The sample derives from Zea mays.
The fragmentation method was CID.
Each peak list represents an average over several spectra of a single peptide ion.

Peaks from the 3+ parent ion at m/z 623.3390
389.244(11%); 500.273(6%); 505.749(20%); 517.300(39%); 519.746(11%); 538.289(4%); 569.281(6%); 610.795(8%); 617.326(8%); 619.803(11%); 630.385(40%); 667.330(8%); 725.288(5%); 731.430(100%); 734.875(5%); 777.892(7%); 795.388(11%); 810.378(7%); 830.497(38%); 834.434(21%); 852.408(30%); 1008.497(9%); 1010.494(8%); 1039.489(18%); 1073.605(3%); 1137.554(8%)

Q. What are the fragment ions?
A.
ion	m/z
y3	389.24
y4	517.30
y5	630.39
y6	731.43
y7	830.50
y13^2	777.89
y14^2	834.43
b5	538.29
b6	667.33
b7	795.39
b8	852.41
b9^2	519.75
b10	1137.55
b10^2	569.28
b11^2	619.80
y4-NH3	500.27
b11-H2O^2	610.80
precursor-H2O^3	617.33

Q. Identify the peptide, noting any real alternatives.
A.
  SLISHEQGWVTLQLTR: 99%

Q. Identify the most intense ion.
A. The peak at m/z 731.430 comes from y6, that is, the last 6 residues (TLQLTR), charge 1+.

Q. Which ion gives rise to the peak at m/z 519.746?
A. The peak at m/z 519.746 is the ion b9^2, which here means the first 9 residues (SLISHEQGW), charge 2+.